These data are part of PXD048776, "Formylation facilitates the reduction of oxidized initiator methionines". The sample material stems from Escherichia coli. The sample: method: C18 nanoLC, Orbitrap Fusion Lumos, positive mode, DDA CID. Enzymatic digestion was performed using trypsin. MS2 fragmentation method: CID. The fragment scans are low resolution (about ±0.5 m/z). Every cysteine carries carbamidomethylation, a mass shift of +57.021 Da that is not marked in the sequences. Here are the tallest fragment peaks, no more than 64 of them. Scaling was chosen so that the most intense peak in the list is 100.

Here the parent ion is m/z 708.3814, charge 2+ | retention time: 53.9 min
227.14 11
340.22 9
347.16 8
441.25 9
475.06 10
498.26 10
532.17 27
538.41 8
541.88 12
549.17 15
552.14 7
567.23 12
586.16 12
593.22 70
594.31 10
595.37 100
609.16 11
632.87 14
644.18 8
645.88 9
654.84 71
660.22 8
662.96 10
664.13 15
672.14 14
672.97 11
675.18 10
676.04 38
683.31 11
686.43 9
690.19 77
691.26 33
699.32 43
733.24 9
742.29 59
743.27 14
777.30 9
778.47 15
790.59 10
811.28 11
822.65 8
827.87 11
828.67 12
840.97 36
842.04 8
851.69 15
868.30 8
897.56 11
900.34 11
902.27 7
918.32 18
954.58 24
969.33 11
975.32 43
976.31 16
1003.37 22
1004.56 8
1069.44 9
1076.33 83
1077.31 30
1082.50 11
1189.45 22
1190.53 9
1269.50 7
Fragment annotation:
| m/z | ion |
|---|---|
| 595.37 | y12^2 |
| 1076.33 | y11 |
| 975.32 | y10 |
| 699.32 | parent-H2O^2 |
| 1077.31 | y11 iso1 |
| 532.17 | y6 |
| 1189.45 | y12 |
| 918.32 | y9 |
| 976.31 | y10 iso1 |
| 227.14 | b2 |
| 900.34 | y9-H2O |
| 475.06 | y5 |
| 498.26 | b5 |
| 340.22 | b3 |
| 1069.44 | b11 |
| 441.25 | b4 |
| 1190.53 | y12 iso1 |
| 347.16 | y3 |
| 1269.50 | b13 |
Assignment: ILITGCP(ox)IGGAAEK
Match probability: 70%
Alternatives: none of these (30%)
Neutral mass: 1414.748 Da